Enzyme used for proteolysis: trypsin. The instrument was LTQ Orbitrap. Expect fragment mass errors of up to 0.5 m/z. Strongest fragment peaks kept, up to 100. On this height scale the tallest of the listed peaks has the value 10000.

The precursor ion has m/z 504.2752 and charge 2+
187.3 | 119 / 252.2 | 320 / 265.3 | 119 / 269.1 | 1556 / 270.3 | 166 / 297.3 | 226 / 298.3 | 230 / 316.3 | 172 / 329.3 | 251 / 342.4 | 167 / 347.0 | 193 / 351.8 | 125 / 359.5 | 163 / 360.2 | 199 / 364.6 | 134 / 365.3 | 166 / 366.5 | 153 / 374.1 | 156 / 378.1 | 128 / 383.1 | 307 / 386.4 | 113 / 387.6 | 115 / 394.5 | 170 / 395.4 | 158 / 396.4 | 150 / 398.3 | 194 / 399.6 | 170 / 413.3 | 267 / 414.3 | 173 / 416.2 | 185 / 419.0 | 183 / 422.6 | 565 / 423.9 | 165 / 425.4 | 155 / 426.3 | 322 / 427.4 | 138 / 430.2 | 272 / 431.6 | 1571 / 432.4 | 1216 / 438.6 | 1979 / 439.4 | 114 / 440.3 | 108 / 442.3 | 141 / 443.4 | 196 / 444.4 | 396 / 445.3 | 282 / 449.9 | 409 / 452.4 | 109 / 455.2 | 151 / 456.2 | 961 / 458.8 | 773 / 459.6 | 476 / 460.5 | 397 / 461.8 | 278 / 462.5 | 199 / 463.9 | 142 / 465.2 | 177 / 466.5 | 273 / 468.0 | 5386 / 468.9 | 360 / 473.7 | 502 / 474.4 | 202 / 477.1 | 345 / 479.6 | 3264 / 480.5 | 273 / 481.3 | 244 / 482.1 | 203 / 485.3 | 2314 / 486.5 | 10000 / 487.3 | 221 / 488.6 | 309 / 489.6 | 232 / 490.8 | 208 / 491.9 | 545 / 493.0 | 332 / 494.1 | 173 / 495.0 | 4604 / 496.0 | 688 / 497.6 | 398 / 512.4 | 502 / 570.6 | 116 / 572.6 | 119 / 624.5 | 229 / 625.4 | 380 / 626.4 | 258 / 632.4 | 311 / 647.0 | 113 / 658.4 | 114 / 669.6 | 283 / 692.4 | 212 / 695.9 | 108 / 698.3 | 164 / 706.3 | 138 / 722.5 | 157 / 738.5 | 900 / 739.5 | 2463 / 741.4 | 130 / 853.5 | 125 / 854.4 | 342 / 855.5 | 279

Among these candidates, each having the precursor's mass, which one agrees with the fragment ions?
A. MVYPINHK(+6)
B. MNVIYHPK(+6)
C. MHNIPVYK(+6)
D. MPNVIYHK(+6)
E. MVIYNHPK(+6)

Best fit: C
Match counts for b and y ions: 4 for A, 3 for B, 12 for C, 3 for D and 3 for E.

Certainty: 99%
Identified fragments:
269.1  b2
298.3  y2-18
383.1  b3
438.6  y7^2+
495.0  precursor-18^2+
512.4  y4
625.4  y5
692.4  b6
739.5  y6